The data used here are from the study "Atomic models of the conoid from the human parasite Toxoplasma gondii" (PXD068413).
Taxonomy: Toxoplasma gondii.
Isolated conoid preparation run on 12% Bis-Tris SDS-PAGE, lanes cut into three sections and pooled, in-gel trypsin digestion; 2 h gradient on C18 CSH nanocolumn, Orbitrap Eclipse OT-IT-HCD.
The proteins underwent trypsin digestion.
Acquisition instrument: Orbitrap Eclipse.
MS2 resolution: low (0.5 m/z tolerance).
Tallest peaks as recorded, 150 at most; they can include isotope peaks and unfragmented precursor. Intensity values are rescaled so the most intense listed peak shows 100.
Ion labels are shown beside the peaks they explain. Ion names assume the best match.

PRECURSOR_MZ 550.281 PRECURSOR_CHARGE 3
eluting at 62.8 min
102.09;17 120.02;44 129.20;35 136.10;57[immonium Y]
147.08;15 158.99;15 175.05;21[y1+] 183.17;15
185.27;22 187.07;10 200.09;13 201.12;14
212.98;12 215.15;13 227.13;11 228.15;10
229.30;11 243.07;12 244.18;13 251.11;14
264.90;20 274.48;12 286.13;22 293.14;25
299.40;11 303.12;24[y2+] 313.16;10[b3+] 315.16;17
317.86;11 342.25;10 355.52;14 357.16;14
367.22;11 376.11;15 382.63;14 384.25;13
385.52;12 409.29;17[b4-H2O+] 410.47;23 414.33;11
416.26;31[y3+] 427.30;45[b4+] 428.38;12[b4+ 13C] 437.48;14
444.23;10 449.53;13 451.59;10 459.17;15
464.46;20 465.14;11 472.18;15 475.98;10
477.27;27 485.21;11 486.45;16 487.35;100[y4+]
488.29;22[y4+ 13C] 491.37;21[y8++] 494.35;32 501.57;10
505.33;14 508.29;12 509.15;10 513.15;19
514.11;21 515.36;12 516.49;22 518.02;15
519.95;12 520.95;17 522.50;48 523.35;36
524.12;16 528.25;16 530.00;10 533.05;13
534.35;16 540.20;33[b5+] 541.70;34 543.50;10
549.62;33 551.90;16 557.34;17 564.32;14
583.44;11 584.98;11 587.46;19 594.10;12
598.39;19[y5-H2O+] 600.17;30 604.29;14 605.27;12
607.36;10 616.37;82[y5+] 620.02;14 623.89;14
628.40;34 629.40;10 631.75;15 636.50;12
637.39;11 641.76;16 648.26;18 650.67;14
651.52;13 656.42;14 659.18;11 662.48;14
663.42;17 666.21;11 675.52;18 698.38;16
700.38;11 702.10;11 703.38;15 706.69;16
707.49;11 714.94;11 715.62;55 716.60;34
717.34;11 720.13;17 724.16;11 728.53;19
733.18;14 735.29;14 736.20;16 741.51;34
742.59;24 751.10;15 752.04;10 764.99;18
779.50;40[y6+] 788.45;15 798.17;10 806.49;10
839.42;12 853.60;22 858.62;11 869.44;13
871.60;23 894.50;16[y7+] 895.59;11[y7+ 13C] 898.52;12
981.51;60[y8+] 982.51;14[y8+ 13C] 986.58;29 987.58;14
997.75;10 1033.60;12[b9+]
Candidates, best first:
1) QLANLQSDYEALQR, probability 0.98
Backbone bonds with an ion: 11 of 13
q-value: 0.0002
Species: Toxoplasma gondii
Neutral mass: 1647.821 Da